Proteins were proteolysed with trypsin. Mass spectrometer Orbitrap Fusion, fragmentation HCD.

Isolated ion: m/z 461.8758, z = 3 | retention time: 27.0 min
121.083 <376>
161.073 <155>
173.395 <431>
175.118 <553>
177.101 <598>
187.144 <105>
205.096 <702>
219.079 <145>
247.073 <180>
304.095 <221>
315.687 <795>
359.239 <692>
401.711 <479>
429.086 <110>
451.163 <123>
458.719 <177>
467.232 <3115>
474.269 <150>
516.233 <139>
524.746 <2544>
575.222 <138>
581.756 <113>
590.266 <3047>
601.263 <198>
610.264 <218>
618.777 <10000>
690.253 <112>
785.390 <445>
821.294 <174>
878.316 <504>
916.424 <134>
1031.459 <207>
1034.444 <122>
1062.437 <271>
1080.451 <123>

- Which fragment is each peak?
  y11++ (618.777), y8++ (467.232), y10++ (590.266), y9++ (524.746), y5++ (315.687), b2 (205.096), y3 (359.239), a2 (177.101), y1 (175.118), y7++ (401.711), y7-NH3 (785.390), int(GMD) (304.095), y11-NH3++ (610.264), y9-NH3 (1031.459), int(MD) (247.073), y8-NH3++ (458.719), y4 (474.269), int(MD-CO) (219.079), y9-NH3++ (516.233), y8-NH3 (916.424), b4 (451.163), y10-NH3++ (581.756)

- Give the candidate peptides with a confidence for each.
  FGMDMGDRDIAR [99%]

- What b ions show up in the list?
  b2 and b4.